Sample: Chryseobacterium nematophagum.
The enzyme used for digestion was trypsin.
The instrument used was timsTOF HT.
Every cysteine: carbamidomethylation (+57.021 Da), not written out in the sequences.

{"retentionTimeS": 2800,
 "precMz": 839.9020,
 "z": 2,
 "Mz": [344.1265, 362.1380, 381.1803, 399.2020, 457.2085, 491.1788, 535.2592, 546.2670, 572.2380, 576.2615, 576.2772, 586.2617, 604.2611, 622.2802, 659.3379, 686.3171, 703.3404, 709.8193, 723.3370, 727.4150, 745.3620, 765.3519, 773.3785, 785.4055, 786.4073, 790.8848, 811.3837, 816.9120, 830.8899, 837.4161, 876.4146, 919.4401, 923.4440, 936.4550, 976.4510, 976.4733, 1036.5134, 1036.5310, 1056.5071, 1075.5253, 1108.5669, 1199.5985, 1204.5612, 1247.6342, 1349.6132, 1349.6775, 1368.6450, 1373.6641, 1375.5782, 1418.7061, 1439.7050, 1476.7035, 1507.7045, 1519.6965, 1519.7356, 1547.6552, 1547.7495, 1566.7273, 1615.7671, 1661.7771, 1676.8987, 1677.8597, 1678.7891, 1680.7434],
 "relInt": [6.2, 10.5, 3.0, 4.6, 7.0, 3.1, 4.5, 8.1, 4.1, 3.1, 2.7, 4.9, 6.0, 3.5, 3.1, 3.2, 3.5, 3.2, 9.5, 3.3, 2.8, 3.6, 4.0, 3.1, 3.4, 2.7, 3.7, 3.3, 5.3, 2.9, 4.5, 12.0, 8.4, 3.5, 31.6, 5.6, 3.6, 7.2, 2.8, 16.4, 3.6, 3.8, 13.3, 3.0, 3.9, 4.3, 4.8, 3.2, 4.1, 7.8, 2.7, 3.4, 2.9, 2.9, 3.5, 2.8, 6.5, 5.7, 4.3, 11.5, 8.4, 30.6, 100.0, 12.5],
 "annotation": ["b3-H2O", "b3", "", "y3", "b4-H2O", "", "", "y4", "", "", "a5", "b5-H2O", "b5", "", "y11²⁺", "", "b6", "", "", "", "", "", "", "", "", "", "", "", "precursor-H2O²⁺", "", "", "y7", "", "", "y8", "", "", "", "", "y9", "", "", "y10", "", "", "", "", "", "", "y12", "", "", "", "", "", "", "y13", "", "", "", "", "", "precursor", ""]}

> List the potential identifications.
METIEVGPFEFHDK [high, 99%]